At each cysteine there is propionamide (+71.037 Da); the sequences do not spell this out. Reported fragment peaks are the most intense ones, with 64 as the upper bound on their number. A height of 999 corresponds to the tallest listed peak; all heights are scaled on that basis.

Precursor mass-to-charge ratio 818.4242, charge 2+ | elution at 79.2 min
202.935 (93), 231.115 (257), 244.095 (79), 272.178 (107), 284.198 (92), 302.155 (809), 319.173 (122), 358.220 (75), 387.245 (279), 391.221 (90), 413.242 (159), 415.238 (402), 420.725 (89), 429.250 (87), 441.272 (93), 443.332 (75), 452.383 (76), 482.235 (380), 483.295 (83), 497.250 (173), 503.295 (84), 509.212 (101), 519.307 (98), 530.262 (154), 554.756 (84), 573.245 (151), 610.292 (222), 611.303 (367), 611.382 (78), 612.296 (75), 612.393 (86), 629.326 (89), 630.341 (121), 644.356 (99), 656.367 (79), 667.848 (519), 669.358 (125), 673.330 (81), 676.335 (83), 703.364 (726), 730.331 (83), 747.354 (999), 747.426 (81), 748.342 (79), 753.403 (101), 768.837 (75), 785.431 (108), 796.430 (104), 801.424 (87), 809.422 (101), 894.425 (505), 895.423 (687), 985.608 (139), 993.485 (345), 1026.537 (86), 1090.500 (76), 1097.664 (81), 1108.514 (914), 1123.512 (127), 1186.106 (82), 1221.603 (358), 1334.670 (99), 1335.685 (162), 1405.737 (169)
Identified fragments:
  231.115 b2
  284.198 internal-VAL
  302.155 b3
  319.173 y3
  387.245 a4
  413.242 internal-ALID
  415.238 b4
  441.272 internal-LIDV
  482.235 y4
  497.250 y8^2+
  554.756 y9^2+
  610.292 y5
  611.303 y10^2+
  667.848 y11^2+
  703.364 y12^2+
  730.331 y6-NH3
  747.354 y6
  809.422 precursor-H2O^2+
  894.425 y7
  993.485 y8
  1026.537 b9
  1090.500 y9-H2O
  1108.514 y9
  1221.603 y10
  1334.670 y11
  1405.737 y12
First choice: MVALIDVFHQYSGR (prob. 0.99)
PTMs: none
Elemental formula: C74H114N20O20S
Mass error: +6.1 ppm
Matched intensity: 66%
Backbone bonds with an ion: 10 of 13
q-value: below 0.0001
Measured neutral mass: 1634.834 Da

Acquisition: Species of origin: Homo sapiens. Experimental condition: material: cerebral cortex; clinical group: Alzheimer disease; extract: sarkosyl-insoluble fraction. For digestion, trypsin was used. Measured on timsTOF Pro.